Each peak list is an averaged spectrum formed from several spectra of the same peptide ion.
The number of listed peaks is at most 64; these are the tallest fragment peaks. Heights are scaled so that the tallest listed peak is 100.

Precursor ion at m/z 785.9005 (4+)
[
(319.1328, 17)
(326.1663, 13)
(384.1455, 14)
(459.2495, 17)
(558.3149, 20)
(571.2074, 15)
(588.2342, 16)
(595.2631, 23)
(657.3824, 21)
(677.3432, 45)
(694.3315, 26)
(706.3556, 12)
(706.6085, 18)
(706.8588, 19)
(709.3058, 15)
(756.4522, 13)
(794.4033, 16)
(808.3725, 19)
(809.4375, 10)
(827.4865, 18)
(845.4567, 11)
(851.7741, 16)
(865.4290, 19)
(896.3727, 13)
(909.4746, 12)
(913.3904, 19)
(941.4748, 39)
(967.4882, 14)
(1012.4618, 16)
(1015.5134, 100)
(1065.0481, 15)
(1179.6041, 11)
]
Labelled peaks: y5+ = 459.2495, y6+ = 558.3149, y7+ = 657.3824, y8+ = 756.4522, y9+ = 827.4865, y17++ = 809.4375, y19++ = 909.4746, y21++ = 1015.5134, y21+++ = 677.3432, y22++ = 1065.0481, y26+++ = 851.7741, y29+++ = 941.4748, y29++++ = 706.3556, b3+ = 319.1328, b6+ = 588.2342, b9+ = 913.3904, b10+ = 1012.4618, b6-NH3+ = 571.2074, b9-NH3+ = 896.3727, internal PVE = 326.1663, internal NPGD = 384.1455, internal PGDPVE = 595.2631, y29++++ 13C = 706.6085, y29++++ 13C2 = 706.8588
Rank 1: GFNPGDPVEVVPDEAGLHGAHFAAVVVGPSAK 90%
Mods: none
Elemental formula: C142H214N38O43
Monoisotopic mass: 3139.5727 Da
Intensity explained: 80%
Bonds covered: 12 of 31

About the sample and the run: This one is from Zea mays. The experiment used CID for fragmentation.